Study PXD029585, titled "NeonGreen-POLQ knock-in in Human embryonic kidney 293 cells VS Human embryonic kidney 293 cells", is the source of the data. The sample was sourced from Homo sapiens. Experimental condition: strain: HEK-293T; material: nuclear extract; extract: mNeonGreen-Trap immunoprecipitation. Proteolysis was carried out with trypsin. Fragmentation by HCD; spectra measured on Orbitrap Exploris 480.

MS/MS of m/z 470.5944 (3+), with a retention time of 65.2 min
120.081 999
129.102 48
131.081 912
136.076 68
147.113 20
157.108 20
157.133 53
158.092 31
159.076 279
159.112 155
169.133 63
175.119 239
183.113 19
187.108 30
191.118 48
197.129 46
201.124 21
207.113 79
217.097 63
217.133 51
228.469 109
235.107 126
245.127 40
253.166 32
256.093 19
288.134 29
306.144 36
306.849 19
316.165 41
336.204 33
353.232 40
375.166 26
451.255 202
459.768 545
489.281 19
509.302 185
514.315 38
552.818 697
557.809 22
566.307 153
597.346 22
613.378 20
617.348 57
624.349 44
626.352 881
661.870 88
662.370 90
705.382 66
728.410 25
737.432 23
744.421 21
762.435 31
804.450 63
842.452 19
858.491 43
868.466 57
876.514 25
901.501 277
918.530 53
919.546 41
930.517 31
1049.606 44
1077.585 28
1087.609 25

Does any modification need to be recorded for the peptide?
No, none to report.

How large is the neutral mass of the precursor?
1408.761 Da = 3 × (m/z − 1.00728).

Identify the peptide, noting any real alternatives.
SAFSVPVRPFFR
Confidence in the match: confident, 99%

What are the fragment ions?
120.081 = imm F | 131.081 = a2 | 157.108 = y1-H2O | 158.092 = y1-NH3 | 159.076 = b2 | 159.112 = internal-SV-CO | 169.133 = internal-VP-CO | 175.119 = y1 | 187.108 = internal-SV | 197.129 = internal-VP | 207.113 = internal-FS-CO | 217.097 = internal-FS-H2O | 217.133 = internal-PF-CO | 235.107 = internal-FS | 245.127 = internal-PF | 288.134 = b3-H2O | 306.144 = b3 | 375.166 = b4-H2O | 451.255 = y7-NH3^2+ | 459.768 = y7^2+ | 509.302 = y8^2+ | 552.818 = y9^2+ | 566.307 = y4 | 597.346 = internal-PVRPF | 617.348 = y10-H2O^2+ | 626.352 = y10^2+ | 661.870 = y11^2+ | 662.370 = y11^2+ iso1 | 705.382 = y5-NH3 | 744.421 = internal-PVRPFF | 804.450 = y6-NH3 | 901.501 = y7-NH3 | 918.530 = y7 | 1087.609 = y9-NH3